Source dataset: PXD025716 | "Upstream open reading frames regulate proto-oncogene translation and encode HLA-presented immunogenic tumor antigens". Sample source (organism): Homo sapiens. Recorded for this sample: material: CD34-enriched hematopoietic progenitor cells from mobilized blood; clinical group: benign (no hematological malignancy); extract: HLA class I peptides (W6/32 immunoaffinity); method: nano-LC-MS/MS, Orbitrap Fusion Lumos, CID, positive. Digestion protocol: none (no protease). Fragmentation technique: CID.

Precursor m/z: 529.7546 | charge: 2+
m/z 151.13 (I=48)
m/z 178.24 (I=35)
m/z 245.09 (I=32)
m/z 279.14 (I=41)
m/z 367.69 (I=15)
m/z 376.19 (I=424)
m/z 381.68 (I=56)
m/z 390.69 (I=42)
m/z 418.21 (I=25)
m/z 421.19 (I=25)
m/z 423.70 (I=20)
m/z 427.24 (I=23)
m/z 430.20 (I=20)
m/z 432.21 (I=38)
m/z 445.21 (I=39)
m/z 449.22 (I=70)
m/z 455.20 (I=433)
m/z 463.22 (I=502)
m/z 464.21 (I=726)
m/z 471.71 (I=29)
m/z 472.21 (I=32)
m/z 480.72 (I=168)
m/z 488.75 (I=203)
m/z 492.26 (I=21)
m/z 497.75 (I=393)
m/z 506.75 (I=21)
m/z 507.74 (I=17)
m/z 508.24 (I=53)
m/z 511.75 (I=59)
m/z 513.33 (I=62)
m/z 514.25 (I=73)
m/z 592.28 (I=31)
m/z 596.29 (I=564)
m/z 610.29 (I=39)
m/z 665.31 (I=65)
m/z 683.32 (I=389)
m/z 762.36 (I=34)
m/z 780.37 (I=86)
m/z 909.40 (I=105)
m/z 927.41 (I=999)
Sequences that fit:
1. FPGFFSPM[Oxidation]L | 95%
2. PFGFFSPM[Oxidation]L | 5%
The peaks leave doubt about the order of one residue pair.
Modified residues: oxidation on M8; Elemental formula: C53H71N9O12S; Calculated monoisotopic mass: 1057.4943 Da; Precursor mass error: +0.3 ppm; Matched intensity: 63%; Organism: Homo sapiens
Fragment assignments, taking the likeliest candidate:
m/z 151.13 (I=48) [?]
m/z 178.24 (I=35) [?]
m/z 245.09 (I=32) [int(PM[Oxidation])]
m/z 279.14 (I=41) [y2]
m/z 367.69 (I=15) [?]
m/z 376.19 (I=424) [y3]
m/z 381.68 (I=56) [?]
m/z 390.69 (I=42) [?]
m/z 418.21 (I=25) [?]
m/z 421.19 (I=25) [?]
m/z 423.70 (I=20) [?]
m/z 427.24 (I=23) [?]
m/z 430.20 (I=20) [?]
m/z 432.21 (I=38) [?]
m/z 445.21 (I=39) [y4-H2O]
m/z 449.22 (I=70) [b4]
m/z 455.20 (I=433) [?]
m/z 463.22 (I=502) [y4]
m/z 464.21 (I=726) [?]
m/z 471.71 (I=29) [?]
m/z 472.21 (I=32) [?]
m/z 480.72 (I=168) [?]
m/z 488.75 (I=203) [?]
m/z 492.26 (I=21) [?]
m/z 497.75 (I=393) [prec-CH4SO²⁺]
m/z 506.75 (I=21) [?]
m/z 507.74 (I=17) [?]
m/z 508.24 (I=53) [?]
m/z 511.75 (I=59) [?]
m/z 513.33 (I=62) [?]
m/z 514.25 (I=73) [?]
m/z 592.28 (I=31) [y5-H2O]
m/z 596.29 (I=564) [b5]
m/z 610.29 (I=39) [y5]
m/z 665.31 (I=65) [b6-H2O]
m/z 683.32 (I=389) [b6]
m/z 762.36 (I=34) [b7-H2O]
m/z 780.37 (I=86) [b7]
m/z 909.40 (I=105) [b8-H2O]
m/z 927.41 (I=999) [b8]